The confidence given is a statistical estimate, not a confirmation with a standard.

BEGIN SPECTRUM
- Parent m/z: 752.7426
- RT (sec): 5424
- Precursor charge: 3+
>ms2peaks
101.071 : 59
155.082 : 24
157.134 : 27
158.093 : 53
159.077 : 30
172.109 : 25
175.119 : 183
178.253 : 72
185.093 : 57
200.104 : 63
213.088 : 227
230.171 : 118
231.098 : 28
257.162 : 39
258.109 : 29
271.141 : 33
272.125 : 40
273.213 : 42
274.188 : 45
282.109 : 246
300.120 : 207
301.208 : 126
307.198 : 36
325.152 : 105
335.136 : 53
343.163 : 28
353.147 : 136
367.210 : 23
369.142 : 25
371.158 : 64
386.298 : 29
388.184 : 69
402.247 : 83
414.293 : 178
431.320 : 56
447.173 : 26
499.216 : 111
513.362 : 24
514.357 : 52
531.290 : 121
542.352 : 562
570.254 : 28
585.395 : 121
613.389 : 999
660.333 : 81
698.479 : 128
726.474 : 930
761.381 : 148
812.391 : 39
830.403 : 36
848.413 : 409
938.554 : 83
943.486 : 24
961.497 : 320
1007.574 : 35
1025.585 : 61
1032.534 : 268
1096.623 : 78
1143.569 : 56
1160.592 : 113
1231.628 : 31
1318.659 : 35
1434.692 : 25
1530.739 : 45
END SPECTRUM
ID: (+229.16)-ALQALPDSAQALSTEEQVR - very high, 99%
Mods: a TMT 6/10/11-plex tag on the N-terminus
Error: +4.4 ppm
Backbone bonds with an ion: 17 of 18
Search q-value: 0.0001
Source protein: Holliday junction branch migration complex subunit RuvA (ruvA, Q24UN6)
Organism: Desulfitobacterium hafniense
Neutral mass: 2255.206 Da
Order taken from the database: P6-D7
Fragment matches: b4 at 613.39; b5 at 726.47; b3 at 542.35; y7 at 848.41; y8 at 961.50; y9 at 1032.53; internal-PDS-H2O at 282.11; internal-PD at 213.09; internal-PDS at 300.12; y1 at 175.12; b2 at 414.29; y6 at 761.38; a5 at 698.48; b1 at 301.21; a4 at 585.40; y4 at 531.29; intact tag at 230.17; y10 at 1160.59; internal-PDSAQ at 499.22; b7 at 938.55; y3 at 402.25; y5 at 660.33; b9 at 1096.62; internal-PDSA at 371.16; internal-QA at 200.10; b8 at 1025.59; imm. Q at 101.07; internal-PD-CO at 185.09; y10-NH3 at 1143.57; y1-NH3 at 158.09; a3 at 514.36; y2 at 274.19; y14 at 1530.74; a1 at 273.21; y2-NH3 at 257.16; y7-H2O at 830.40; b8-H2O at 1007.57; y12 at 1318.66; internal-AQA at 271.14; y11 at 1231.63; internal-SA at 159.08; internal-EQ at 258.11; a2 at 386.30; internal-TE at 231.10; internal-PDSAQA at 570.25; internal-STEE at 447.17; internal-QA-CO at 172.11; y8-H2O at 943.49

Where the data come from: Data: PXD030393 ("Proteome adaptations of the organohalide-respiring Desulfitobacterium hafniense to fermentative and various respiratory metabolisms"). The origin of the sample is Desulfitobacterium hafniense DCB-2. Sample conditions: strain: DCB-2; material: cells; extract: OFF-Gel peptide fraction; fraction: 01. Proteins were subjected to digestion with trypsin. The fragmentation method was HCD, and the measurements were made on Orbitrap Fusion Lumos.